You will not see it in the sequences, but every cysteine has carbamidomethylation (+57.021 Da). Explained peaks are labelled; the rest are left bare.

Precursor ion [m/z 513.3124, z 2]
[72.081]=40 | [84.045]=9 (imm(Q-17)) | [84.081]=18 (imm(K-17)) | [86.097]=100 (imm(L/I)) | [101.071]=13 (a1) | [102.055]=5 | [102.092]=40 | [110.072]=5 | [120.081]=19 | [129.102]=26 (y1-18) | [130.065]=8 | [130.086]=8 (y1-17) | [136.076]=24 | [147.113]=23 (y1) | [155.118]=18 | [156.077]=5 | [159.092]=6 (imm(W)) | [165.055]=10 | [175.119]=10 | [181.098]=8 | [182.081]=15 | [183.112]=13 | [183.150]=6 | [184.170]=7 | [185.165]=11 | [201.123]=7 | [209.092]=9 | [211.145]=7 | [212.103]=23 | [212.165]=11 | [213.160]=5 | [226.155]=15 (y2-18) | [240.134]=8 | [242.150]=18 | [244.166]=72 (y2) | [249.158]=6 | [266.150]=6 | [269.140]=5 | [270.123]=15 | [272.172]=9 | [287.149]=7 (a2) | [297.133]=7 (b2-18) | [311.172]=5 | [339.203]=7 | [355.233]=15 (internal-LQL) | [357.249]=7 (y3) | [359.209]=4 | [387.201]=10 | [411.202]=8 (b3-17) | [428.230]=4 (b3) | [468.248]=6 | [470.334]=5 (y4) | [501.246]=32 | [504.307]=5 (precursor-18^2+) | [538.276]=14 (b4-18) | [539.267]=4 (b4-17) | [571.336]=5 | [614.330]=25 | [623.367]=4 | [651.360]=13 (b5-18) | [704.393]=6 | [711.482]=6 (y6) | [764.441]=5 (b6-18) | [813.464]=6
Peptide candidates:
#1 QWLQLLPK | 99%
Mods: none | Formula: C50H80N12O11 | Error: +3.2 ppm | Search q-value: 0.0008 | Neutral mass: 1024.610 Da | Residues the ladder does not order: Q1-W2

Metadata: The study's record names Caenorhabditis elegans and Homo sapiens. Peptides were produced with trypsin as the protease. The peptide ions were fragmented by HCD; the mass spectrometer was Q Exactive HF.